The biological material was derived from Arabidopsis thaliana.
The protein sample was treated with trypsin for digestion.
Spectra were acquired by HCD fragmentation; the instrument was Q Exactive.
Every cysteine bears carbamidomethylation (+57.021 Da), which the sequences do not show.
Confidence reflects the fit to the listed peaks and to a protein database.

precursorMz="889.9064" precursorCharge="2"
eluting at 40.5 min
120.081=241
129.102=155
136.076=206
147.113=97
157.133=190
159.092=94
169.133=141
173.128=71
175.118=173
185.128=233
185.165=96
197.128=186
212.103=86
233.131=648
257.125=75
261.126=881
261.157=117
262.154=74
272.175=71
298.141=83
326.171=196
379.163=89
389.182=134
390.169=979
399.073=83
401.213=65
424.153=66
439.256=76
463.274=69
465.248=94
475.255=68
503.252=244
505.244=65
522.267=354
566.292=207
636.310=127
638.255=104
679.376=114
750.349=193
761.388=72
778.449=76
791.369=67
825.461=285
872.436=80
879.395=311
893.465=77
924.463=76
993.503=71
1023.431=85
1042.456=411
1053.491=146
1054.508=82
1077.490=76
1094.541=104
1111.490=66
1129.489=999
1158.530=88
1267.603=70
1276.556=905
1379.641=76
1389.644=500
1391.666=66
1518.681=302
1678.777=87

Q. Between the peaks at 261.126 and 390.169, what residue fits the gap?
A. The separation is 129.043, consistent with glutamate (E) at residue mass 129.043.

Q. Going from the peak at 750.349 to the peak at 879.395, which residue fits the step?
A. Difference 129.046, in line with glutamate (E) (residue mass 129.043).

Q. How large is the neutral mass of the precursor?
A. 1777.798 Da; that is (m/z − 1.00728) times 2.

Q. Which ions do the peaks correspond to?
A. 1129.489 = y9 | 390.169 = b3 | 1276.556 = y10 | 261.126 = b2 | 233.131 = a2 | 1389.644 = y11 | 1042.456 = y8 | 522.267 = y4 | 879.395 = y7 | 1518.681 = y12 | 503.252 = b4 | 120.081 = imm. F | 136.076 = imm. Y | 326.171 = b3-64 | 750.349 = y6 | 197.128 = b2-64 | 175.118 = y1 | 636.310 = y5 | 261.157 = LF internal | 212.103 = NP internal | 439.256 = b4-64 | 262.154 = y2 | 475.255 = a4 | 505.244 = y4-17

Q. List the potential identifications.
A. M(ox)LELFSYENNPYSR [99%]